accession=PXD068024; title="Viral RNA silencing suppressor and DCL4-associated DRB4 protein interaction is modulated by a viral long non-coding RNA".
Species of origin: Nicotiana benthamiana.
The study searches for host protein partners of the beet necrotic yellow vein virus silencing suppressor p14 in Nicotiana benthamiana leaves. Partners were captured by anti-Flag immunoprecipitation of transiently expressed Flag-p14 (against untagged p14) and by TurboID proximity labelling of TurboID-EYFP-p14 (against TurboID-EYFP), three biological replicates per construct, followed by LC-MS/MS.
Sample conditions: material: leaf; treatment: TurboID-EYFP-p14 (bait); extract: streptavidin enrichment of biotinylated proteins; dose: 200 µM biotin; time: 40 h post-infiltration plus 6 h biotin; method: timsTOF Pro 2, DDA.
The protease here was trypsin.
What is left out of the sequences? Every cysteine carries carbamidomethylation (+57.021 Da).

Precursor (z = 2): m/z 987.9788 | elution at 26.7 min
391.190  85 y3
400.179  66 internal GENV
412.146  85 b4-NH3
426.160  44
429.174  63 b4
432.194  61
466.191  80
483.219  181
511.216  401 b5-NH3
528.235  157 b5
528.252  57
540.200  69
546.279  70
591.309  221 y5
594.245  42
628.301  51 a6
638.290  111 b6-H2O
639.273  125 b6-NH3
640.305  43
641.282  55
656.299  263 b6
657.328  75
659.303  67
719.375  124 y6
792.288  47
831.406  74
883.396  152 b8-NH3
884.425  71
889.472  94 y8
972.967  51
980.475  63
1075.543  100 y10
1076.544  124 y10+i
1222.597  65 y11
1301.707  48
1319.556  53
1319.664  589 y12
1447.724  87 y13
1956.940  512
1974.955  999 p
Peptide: QGENVQPFGEAVQTVSER [near certain, 99%]
Modifications: none
Elemental formula: C83H131N25O31
Theoretical neutral mass: 1973.9443 Da
Cleavages seen: 9 of 17
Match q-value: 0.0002
Observed mass: 1973.943 Da